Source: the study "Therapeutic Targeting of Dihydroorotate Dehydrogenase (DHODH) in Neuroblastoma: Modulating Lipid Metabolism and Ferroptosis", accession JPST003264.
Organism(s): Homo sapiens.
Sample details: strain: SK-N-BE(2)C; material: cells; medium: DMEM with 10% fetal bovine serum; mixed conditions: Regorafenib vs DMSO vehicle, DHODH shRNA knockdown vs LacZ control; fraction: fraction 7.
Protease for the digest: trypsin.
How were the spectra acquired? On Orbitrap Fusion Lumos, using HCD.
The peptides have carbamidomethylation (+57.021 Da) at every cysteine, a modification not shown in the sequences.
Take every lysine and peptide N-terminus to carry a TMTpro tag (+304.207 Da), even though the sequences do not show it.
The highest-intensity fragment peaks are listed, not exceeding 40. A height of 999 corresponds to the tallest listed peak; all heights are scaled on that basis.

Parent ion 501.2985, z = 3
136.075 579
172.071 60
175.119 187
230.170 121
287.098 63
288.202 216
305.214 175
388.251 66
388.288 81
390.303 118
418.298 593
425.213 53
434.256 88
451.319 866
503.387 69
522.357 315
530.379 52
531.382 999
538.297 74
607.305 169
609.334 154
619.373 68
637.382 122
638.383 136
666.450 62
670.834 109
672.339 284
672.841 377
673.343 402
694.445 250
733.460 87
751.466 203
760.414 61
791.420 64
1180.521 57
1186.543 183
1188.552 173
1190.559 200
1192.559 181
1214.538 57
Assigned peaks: 451.32: y1 | 522.36: y2 | 637.38: y3 | 418.30: b1 | 531.38: b2 | 694.45: b3 | 751.47: b4 | 619.37: y3-18 | 791.42: y5-17 | 733.46: b4-18 | 390.30: a1 | 503.39: a2 | 666.45: a3 | 172.07: GN internal | 287.10: GND internal | 136.08: imm(Y) | 305.21: intact tag
Peptide: LLYGNDAK (high)
Elemental formula: C56[13C]14H114N12[15N]4O19
Theoretical neutral mass: 1500.8797 Da
Bond coverage: 7 of 7
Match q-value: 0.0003
Source protein: Large ribosomal subunit protein mL37 (MRPL37, Q9BZE1)
Residues: 327-334
Organism: Homo sapiens